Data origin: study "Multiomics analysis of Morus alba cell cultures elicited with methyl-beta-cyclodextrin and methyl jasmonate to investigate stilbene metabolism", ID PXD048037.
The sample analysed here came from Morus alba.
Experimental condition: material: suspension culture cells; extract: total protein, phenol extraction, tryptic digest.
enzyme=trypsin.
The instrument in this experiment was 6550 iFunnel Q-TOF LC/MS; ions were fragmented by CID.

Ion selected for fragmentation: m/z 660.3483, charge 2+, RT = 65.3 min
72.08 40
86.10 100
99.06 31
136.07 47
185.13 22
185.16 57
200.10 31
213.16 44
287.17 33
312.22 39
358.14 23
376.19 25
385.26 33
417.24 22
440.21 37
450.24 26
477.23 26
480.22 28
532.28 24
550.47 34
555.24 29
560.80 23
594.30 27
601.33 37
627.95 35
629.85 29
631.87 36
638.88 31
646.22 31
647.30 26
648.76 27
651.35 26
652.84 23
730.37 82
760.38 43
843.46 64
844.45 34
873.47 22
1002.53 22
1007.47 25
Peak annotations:
385.26 → y3
601.33 → y5
730.37 → y6
843.46 → y7
477.23 → b4
86.10 → L/I immonium
136.07 → Y immonium
Top candidate: EAYLIETDPLR [probable, 90%]
Mods: none
Elemental formula: C59H94N14O20
Share of listed intensity explained: 28%
Backbone bonds with an ion: 4 of 10
Residues the ladder does not order: E1-L4, T7-D8, P9-R11